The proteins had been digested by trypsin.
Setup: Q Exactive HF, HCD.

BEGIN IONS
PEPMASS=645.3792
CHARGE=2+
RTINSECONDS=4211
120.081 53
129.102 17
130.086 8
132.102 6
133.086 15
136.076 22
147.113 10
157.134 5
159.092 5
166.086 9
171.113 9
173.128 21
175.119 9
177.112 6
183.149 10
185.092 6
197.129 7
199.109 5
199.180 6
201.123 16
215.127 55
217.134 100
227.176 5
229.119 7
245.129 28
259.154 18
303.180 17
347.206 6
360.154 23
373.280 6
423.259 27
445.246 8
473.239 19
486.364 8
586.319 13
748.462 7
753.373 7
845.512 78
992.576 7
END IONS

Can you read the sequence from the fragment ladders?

The precursor has m/z 645.3792 and charge 2+, which gives a neutral mass of 1288.744 Da.

Start at 19.018 (water plus a proton) and follow the y series from the C-terminus:
y1 147.113: +128.095 = K
y3 373.280: +226.167 = a mass that would fit L/I + L/I
y4 486.364: +113.084 = L/I
y6 748.462: +262.098 = possibly D + F, or M + M
y7 845.512: +97.050 = P
y8 992.576: +147.064 = F
Delta mass, final y ion to intact peptide (MH+): 297.18 = an unresolved gap

For the b series, read from the N-terminus and start from a proton (1.007):
b2 201.123: +200.116 = possibly L/I + S, or T + V
b4 445.246: +244.123 = possibly F + P, or L/I + M

The complement of y 992.576 lies 97.06 from b 201.123: P

That gives [gap 200.116]PFP[gap 262.098]L[gap 226.167]K; these steps do not settle the rest. L = Leu or Ile.

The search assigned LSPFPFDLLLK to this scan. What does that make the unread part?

200.116 Da is LS, whose residues add up to 200.116.
262.098 Da is FD, whose residues add up to 262.095.
226.167 Da is LL, whose residues add up to 226.168.
Peptide mass: 1288.743 Da (calculated).

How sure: 99%
Fragment ions:
- 120.08: imm F
- 129.10: y1-H2O+
- 130.09: y1-NH3+
- 147.11: y1+
- 173.13: a2+
- 201.12: b2+
- 360.15: internal-PFD
- 373.28: y3+
- 423.26: y7++
- 445.25: b4+
- 473.24: internal-PFDL
- 486.36: y4+
- 586.32: internal-PFDLL
- 748.46: y6+
- 845.51: y7+
- 992.58: y8+